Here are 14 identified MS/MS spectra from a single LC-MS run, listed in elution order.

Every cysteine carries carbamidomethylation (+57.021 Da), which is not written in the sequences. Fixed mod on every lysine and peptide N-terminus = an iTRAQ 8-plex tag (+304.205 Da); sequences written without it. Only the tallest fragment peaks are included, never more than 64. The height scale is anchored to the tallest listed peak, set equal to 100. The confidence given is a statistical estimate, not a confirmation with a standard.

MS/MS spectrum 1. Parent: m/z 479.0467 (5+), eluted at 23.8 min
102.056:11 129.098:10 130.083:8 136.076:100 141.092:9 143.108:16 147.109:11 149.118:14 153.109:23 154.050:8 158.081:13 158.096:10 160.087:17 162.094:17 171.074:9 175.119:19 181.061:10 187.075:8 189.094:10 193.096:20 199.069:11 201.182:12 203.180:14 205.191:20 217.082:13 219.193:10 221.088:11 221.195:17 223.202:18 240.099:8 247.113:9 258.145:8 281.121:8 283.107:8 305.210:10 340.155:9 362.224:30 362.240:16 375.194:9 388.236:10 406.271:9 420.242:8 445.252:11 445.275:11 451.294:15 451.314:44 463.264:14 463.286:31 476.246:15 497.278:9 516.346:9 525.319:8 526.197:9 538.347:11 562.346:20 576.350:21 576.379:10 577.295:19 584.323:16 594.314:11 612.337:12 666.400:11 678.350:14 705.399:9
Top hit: TGIEQGNDAGYVSESQK, 90%
Modified residues: only the fixed ones; Intensity explained: 26%; Taxon: Felis catus; Measured neutral mass: 2390.197 Da
Labelled peaks: y1 451.314, y3 666.400, b2 463.286, b4 705.399, y2-NH3 562.346, b2-H2O 445.275, imm(E) 102.056, imm(Y) 136.076, tag ion 305.210

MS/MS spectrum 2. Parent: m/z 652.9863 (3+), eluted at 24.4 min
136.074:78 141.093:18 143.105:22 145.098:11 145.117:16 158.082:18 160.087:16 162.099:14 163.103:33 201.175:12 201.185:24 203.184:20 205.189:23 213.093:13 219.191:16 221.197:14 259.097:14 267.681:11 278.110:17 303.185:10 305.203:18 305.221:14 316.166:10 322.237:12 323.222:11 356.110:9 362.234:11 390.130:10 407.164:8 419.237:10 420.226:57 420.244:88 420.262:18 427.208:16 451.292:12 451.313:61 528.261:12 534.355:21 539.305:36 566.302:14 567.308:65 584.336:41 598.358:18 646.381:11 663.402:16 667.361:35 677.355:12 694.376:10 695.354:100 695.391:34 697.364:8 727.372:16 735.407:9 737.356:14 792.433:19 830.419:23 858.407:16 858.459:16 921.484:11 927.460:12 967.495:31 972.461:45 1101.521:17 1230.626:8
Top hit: DFQYNEEEM[+15.9949]K, 99%
Modified residues: oxidation on M9; Intensity explained: 42%; Taxon: Felis catus; Measured neutral mass: 1955.937 Da
Labelled peaks: y1 451.313, y2 598.358, b1 420.244, b2 567.308, b3 695.354, b5 972.461, b6 1101.521, y2-CH4SO 534.355, y3-CH4SO 663.402, y5-CH4SO 921.484, b3-H2O 677.355, a2 539.305, a3 667.361, imm(Y) 136.074

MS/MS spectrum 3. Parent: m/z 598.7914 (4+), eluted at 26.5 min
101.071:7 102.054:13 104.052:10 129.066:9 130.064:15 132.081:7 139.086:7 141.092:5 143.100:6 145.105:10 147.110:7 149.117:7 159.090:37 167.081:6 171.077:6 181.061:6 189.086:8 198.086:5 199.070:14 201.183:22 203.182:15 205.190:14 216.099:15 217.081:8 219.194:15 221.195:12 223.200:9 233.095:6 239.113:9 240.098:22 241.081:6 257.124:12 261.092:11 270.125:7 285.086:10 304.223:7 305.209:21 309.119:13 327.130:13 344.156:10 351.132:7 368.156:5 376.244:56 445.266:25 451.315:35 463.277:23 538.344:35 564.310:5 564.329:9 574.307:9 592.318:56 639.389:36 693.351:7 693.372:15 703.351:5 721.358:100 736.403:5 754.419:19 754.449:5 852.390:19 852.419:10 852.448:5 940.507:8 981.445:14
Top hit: ASEEMESQQQWDTSK, 99%
Modified residues: only the fixed ones; Intensity explained: 63%; Taxon: Felis catus; Measured neutral mass: 2391.136 Da
Labelled peaks: y1 451.315, y2 538.344, y3 639.389, y4 754.419, y5 940.507, b1 376.244, b2 463.277, b3 592.318, b4 721.358, b5 852.390, b6 981.445, y4-H2O 736.403, b2-H2O 445.266, b3-H2O 574.307, b4-H2O 703.351, a3 564.329, int TS-H2O 171.077, int TS 189.086, int SE-H2O 199.070, int SE 217.081, int QQ 257.124, int SQQ 344.156, imm(Q) 101.071, imm(E) 102.054, imm(M) 104.052, imm(W) 159.090, tag ion 305.209

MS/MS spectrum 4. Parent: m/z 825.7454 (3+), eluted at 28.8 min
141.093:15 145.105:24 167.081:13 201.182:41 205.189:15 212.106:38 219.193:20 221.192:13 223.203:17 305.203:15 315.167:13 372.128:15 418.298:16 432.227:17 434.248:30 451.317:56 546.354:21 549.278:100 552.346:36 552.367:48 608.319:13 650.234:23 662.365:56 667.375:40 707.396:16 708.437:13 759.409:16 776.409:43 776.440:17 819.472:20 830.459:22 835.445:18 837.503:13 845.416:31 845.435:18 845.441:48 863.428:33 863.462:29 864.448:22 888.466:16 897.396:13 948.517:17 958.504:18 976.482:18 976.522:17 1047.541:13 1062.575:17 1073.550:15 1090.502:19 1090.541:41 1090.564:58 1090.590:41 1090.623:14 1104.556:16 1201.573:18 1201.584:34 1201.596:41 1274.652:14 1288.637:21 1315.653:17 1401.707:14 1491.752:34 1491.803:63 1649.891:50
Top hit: EDLNSLNPSPGGCYDTK, 99%
Modified residues: only the fixed ones; Intensity explained: 36%; Taxon: Felis catus; Measured neutral mass: 2474.214 Da
Labelled peaks: y1 451.317, y2 552.367, y4 830.459, y8 1201.584, b1 434.248, b2 549.278, b3 662.365, b4 776.409, b5 863.428, b6 976.522, b7 1090.564, b9 1274.652, b5-H2O 845.435, b6-H2O 958.504, b7-NH3 1073.550, a5 835.445, a7 1062.575, int LNS 315.167

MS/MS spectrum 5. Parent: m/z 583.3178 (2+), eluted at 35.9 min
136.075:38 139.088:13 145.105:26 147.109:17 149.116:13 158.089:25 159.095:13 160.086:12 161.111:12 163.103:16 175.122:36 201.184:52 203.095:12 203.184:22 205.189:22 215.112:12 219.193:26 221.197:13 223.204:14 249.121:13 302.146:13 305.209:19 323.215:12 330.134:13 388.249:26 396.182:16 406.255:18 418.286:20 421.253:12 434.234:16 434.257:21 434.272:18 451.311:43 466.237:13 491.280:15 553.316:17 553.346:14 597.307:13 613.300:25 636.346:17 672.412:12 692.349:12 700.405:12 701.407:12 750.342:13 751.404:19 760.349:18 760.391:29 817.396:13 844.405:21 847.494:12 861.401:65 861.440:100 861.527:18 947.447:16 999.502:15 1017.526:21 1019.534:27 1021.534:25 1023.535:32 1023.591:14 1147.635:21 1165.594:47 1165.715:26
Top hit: TFFFSGR, 90%
Modified residues: only the fixed ones; Intensity explained: 12%; Measured neutral mass: 1164.621 Da
Labelled peaks: y1 175.122, y4 466.237, y5 613.300, y6 760.391, b1 406.255, b3 700.405, y2-NH3 215.112, y3-NH3 302.146, a3 672.412

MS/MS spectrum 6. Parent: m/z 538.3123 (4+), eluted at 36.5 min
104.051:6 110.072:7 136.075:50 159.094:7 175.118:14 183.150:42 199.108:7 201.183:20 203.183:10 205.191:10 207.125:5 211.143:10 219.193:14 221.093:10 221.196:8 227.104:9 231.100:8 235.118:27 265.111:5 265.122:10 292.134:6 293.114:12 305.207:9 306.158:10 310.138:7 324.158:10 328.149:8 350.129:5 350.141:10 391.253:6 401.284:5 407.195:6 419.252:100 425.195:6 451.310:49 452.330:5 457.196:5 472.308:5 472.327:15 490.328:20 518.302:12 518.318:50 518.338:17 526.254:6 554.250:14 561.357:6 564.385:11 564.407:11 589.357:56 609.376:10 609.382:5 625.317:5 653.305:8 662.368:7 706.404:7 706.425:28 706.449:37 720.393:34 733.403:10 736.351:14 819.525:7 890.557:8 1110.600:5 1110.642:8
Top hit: NVAMPPETEVTLIK, 90%
Modified residues: only the fixed ones; Intensity explained: 39%; Taxon: Felis catus; Measured neutral mass: 2149.220 Da
Labelled peaks: y1 451.310, y2 564.407, b1 419.252, b2 518.318, b3 589.357, b4 720.393, a1 391.253, a2 490.328, a3 561.357, int PET-H2O 310.138, int PET 328.149, int PPETEV 653.305, imm(M) 104.051, tag ion 305.207

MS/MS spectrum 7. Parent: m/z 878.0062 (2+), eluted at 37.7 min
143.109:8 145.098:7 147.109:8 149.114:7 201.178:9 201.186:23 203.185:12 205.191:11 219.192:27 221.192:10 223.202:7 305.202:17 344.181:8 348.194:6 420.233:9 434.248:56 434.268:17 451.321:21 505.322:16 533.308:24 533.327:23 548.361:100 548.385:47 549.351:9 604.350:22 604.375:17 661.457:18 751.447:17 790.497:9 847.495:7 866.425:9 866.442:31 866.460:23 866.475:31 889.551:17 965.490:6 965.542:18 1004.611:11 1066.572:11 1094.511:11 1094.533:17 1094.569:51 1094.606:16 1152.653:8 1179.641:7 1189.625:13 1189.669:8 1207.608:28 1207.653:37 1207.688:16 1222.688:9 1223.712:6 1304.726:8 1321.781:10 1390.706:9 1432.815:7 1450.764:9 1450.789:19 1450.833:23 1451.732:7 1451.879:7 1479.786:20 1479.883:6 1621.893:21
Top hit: EVAFDVEIPK, 99%
Modified residues: only the fixed ones; Intensity explained: 43%; Taxon: Felis catus; Measured neutral mass: 1753.998 Da
Labelled peaks: y1 451.321, y2 548.361, y3 661.457, y4 790.497, y5 889.551, y6 1004.611, y8 1222.688, y9 1321.781, b1 434.248, b2 533.327, b3 604.350, b5 866.460, b6 965.542, b7 1094.569, b8 1207.653, b9 1304.726, b8-H2O 1189.625, a2 505.322, a7 1066.572

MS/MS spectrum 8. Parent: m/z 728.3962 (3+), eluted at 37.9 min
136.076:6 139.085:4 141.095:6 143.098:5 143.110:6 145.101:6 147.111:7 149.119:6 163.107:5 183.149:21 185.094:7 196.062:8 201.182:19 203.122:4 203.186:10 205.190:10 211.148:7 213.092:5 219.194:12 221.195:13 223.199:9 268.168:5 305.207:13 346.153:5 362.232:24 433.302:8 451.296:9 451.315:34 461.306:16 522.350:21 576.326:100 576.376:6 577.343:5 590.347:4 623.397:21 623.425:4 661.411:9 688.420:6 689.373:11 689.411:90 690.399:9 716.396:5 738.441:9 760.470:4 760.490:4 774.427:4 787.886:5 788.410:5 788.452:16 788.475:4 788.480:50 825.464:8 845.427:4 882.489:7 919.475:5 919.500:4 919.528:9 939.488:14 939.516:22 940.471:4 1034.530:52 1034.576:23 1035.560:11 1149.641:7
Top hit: GVDIVMDPLGGSDTAK, 99%
Modified residues: only the fixed ones; Intensity explained: 60%; Taxon: Felis catus; Measured neutral mass: 2182.167 Da
Labelled peaks: y1 451.315, y2 522.350, y3 623.397, y4 738.441, y5 825.464, y6 882.489, y7 939.516, y9 1149.641, b1 362.232, b2 461.306, b3 576.326, b4 689.411, b5 788.480, b6 919.528, b7 1034.530, y8-H2O 1034.576, y8-NH3 1035.560, a2 433.302, a5 760.490

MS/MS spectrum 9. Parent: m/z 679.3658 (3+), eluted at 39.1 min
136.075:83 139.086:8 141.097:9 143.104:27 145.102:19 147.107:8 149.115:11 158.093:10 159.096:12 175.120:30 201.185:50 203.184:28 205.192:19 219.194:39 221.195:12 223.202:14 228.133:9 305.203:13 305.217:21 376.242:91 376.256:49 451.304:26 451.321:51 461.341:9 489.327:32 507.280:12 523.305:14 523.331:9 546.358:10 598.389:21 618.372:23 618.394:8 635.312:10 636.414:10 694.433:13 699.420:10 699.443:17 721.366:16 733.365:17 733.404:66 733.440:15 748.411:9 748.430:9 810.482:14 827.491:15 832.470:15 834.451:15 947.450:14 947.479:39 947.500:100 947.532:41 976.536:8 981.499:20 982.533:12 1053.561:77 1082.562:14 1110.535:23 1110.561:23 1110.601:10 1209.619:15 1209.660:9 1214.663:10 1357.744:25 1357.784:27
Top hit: ALEDVDYVQTFK, 90%
Modified residues: only the fixed ones; Intensity explained: 37%; Taxon: Felis catus; Measured neutral mass: 2035.076 Da
Labelled peaks: y1 451.321, y2 598.389, y3 699.443, y4 827.491, b1 376.256, b2 489.327, b3 618.372, b4 733.404, b5 832.470, b6 947.500, b7 1110.561, b8 1209.619, y4-NH3 810.482, a2 461.341, a7 1082.562, imm(Y) 136.075

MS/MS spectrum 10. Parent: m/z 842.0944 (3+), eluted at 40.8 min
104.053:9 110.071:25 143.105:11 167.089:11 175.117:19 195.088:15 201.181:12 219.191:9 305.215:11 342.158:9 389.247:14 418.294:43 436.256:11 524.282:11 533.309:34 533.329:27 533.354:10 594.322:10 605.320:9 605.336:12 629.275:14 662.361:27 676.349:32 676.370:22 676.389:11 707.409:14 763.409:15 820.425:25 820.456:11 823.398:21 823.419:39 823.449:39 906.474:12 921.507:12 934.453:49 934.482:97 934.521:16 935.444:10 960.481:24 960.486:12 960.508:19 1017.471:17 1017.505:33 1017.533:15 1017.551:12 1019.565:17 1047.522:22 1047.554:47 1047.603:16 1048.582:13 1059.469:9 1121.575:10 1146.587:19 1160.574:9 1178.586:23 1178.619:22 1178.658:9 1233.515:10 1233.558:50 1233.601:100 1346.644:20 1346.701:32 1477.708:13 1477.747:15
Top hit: LDETGNLMISEGHFASETIR, 99%
Modified residues: only the fixed ones; Intensity explained: 51%; Taxon: Felis catus; Measured neutral mass: 2523.261 Da
Labelled peaks: y1 175.117, y3 389.247, y5 605.320, y6 676.370, y7 823.419, y8 960.486, y9 1017.505, y11 1233.601, y12 1346.644, y13 1477.708, b1 418.294, b2 533.329, b3 662.361, b4 763.409, b5 820.425, b6 934.482, b7 1047.554, b8 1178.619, b15++ 960.481, b8-H2O 1160.574, a6 906.474, a7 1019.565, int GH 195.088, imm(M) 104.053, imm(H) 110.071

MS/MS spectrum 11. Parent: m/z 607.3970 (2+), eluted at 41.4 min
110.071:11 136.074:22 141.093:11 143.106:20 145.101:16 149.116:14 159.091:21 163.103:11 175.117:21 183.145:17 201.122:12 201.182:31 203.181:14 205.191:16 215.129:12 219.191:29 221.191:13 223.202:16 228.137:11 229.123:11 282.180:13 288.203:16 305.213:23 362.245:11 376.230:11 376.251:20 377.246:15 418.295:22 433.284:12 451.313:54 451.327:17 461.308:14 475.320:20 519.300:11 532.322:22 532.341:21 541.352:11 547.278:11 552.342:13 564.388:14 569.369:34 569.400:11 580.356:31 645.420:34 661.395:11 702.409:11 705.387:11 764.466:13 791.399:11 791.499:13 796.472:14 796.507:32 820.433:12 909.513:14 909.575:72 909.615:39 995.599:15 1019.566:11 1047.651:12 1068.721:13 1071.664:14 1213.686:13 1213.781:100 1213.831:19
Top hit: LNIPAILR, 95%
Modified residues: only the fixed ones; Intensity explained: 33%; Taxon: Felis catus; Measured neutral mass: 1212.779 Da
Labelled peaks: y1 175.117, y2 288.203, y5 569.369, y7 796.507, b1 418.295, b2 532.341, b3 645.420, y5-NH3 552.342, b5-NH3 796.472, b6-NH3 909.575, p 1213.781, int IPA 282.180, tag ion 305.213

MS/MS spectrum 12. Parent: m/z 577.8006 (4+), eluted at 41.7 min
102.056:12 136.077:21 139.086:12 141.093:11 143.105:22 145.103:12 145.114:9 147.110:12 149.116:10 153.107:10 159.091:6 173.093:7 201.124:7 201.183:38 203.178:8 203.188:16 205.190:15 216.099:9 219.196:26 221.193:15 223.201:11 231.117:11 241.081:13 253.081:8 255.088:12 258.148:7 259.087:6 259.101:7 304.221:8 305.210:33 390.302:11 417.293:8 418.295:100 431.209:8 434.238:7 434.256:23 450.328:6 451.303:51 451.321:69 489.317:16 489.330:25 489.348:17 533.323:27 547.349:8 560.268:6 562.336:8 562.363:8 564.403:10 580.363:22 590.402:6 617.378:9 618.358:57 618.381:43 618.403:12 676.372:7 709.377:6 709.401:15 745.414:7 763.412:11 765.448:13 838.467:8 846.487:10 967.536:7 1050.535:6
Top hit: IAEFTTNLM[+15.9949]EEEEK, 99%
Modified residues: oxidation on M9; Intensity explained: 33%; Taxon: Felis catus; Measured neutral mass: 2307.173 Da
Labelled peaks: y1 451.321, y2 580.363, y3 709.401, b1 418.295, b2 489.330, b3 618.381, b4 765.448, b6 967.536, a1 390.302, imm(E) 102.056, tag ion 305.210

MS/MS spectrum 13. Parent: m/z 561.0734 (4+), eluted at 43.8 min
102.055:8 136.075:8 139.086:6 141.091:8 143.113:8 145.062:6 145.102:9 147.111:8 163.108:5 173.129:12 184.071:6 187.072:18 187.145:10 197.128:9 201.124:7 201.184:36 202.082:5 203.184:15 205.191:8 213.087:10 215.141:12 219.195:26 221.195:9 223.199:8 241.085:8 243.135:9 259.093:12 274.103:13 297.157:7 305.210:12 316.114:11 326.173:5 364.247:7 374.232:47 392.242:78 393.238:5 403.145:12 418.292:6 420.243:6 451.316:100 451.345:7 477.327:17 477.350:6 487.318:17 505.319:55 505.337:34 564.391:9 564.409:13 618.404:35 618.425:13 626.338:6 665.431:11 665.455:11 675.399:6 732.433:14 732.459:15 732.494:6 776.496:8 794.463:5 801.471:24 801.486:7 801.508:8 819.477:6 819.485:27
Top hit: SILNSLSGEELETLK, 99%
Modified residues: only the fixed ones; Intensity explained: 56%; Taxon: Felis catus; Measured neutral mass: 2240.264 Da
Labelled peaks: y1 451.316, y2 564.409, y3 665.455, b1 392.242, b2 505.337, b3 618.404, b4 732.459, b5 819.485, y4-H2O 776.496, b2-H2O 487.318, b5-H2O 801.471, a1 364.247, a2 477.327, int SG 145.062, int SL-CO 173.129, int NS-H2O 184.071, int GE 187.072, int TL-CO 187.145, int TL-H2O 197.128, int SL 201.124, int NS 202.082, int TL 215.141, int EL 243.135, int EE 259.093, int SGE 274.103, int GEE 316.114, int SGEE 403.145, imm(E) 102.055

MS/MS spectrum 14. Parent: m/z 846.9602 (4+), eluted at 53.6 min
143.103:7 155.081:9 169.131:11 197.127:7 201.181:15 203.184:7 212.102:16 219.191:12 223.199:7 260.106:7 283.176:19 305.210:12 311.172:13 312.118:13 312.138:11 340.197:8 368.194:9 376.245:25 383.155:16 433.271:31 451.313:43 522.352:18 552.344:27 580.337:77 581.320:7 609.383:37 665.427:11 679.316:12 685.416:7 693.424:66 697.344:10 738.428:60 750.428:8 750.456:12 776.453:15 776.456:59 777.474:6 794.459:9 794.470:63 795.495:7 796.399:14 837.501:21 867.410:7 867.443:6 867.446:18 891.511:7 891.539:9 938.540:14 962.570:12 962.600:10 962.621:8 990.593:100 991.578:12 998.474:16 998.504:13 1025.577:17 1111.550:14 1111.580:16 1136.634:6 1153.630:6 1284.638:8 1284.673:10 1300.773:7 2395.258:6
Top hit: AGFITPVPGGVGPMTVAMLMQSTVESAK, 99%
Modified residues: only the fixed ones; Intensity explained: 69%; Taxon: Felis catus; Measured neutral mass: 3383.812 Da
Labelled peaks: y1 451.313, y2 522.352, y3 609.383, y4 738.428, y5 837.501, y6 938.540, y7 1025.577, y8 1153.630, y9 1284.673, y21 2395.258, b1 376.245, b2 433.271, b3 580.337, b4 693.424, b5 794.470, b6 891.511, b7 990.593, b11 1300.773, b5-H2O 776.456, a3 552.344, a4 665.427, a7 962.600, int PG 155.081, int PV-CO 169.131, int PV 197.127, int PGG 212.102, int MQ 260.106, int VPGG 311.172, int PGGVG 368.194, tag ion 305.210

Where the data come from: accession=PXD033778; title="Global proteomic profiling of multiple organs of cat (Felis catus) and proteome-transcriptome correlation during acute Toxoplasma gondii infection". This one is from Felis catus. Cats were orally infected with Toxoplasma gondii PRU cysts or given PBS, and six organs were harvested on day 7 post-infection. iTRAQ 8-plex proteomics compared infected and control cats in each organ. Sample details: time: 7 days post-infection. The peptides result from digestion with trypsin. Spectra were acquired on TripleTOF 5600.